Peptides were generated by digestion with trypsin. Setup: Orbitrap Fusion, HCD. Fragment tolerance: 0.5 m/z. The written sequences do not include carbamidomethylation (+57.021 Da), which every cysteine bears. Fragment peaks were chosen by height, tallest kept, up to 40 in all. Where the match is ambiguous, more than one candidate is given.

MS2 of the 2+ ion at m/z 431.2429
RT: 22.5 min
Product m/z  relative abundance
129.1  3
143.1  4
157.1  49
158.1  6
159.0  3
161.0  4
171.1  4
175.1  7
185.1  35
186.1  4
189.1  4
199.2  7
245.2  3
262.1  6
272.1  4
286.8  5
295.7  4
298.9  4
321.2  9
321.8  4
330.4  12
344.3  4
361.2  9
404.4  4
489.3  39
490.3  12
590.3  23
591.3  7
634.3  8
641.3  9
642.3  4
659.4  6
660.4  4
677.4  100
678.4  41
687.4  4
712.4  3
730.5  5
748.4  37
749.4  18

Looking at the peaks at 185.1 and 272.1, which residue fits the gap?
For a gap of 87.0, the match is serine (S), with residue mass 87.0.

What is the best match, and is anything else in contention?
{"LASTGAVSR": 0.99}

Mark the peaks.
175.1 (y1), 262.1 (y2), 361.2 (y3), 489.3 (y5), 590.3 (y6), 295.7 (y6 2+), 677.4 (y7), 748.4 (y8), 185.1 (b2), 272.1 (b3), 687.4 (b8), 330.4 (y7-H2O 2+), 730.5 (y8-H2O), 157.1 (a2 or y1-H2O), 490.3 (y5 isotope), 591.3 (y6 isotope), 678.4 (y7 isotope), 749.4 (y8 isotope)

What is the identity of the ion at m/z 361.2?
The ion at m/z 361.2 is y3, corresponding to the last 3 residues (VSR), charge 1+.

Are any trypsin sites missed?
No missed cleavages.